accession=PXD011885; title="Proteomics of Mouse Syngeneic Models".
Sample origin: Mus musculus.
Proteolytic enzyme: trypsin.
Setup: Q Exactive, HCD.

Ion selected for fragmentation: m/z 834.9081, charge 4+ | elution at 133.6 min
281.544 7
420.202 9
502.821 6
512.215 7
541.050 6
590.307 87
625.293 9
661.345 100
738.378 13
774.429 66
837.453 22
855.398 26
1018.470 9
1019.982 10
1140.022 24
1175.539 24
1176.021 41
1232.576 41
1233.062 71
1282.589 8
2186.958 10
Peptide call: ADSTHLLVFSTESAFHYEADGANVLAGIMNR
Certainty: fairly confident, 90%
Calculated mass: 3335.5881 Da
Precursor mass error: +4.6 ppm
Explained intensity: 69%
Cleavages seen: 12 of 30
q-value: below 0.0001
Protein's organism: Mus musculus
Stretches of unproven order: A1-H5, F9-E18, A19-G21, G27-I28, M29-R31
Peak labels:
281.544 7 ?
420.202 9 y3
502.821 6 ?
512.215 7 b5
541.050 6 ?
590.307 87 y5
625.293 9 b6
661.345 100 y6
738.378 13 b7
774.429 66 y7
837.453 22 b8
855.398 26 ?
1018.470 9 b18^2
1019.982 10 ?
1140.022 24 b21^2
1175.539 24 b22^2
1176.021 41 ?
1232.576 41 b23^2
1233.062 71 ?
1282.589 8 ?
2186.958 10 ?